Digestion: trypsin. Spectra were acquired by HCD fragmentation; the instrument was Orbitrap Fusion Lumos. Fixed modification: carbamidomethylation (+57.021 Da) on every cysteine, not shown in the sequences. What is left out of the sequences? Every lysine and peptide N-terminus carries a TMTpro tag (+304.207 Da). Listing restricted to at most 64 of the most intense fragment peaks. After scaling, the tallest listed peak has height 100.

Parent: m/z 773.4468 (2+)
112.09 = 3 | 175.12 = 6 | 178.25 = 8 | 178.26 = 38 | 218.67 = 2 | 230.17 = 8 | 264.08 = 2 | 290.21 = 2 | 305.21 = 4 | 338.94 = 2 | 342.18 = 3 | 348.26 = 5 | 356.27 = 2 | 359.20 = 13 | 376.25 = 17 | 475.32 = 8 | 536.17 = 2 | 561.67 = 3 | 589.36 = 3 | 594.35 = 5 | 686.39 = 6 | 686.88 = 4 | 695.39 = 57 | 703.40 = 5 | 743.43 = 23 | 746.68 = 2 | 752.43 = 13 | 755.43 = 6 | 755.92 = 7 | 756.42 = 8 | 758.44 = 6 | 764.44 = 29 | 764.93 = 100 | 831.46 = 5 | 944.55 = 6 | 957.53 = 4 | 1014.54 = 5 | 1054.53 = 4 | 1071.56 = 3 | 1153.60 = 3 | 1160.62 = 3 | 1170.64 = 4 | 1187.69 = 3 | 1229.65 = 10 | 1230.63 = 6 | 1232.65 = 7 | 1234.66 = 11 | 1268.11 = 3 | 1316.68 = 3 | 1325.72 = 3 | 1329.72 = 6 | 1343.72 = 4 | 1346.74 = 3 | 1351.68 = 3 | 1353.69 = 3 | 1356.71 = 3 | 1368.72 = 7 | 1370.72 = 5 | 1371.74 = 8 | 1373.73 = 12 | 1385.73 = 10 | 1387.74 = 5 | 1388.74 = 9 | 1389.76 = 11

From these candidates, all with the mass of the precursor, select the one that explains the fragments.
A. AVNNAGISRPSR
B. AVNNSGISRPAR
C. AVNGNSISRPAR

A - AVNNAGISRPSR. Matched b and y ions by option: 14 for A, 9 for B and 8 for C.

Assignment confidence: 99%
Matched peaks:
175.12	y1
359.20	y3
957.53	y9
1071.56	y10
1170.64	y11
376.25	b1
475.32	b2
589.36	b3
703.40	b4
831.46	b6
944.55	b7
1187.69	b9
594.35	b9++
686.39	b11++
342.18	y3-NH3
755.43	y7-NH3
1054.53	y10-NH3
1153.60	y11-NH3
348.26	a1
764.44	p-H2O++
764.93	p-NH3++
112.09	imm(R-NH3)
305.21	tag ion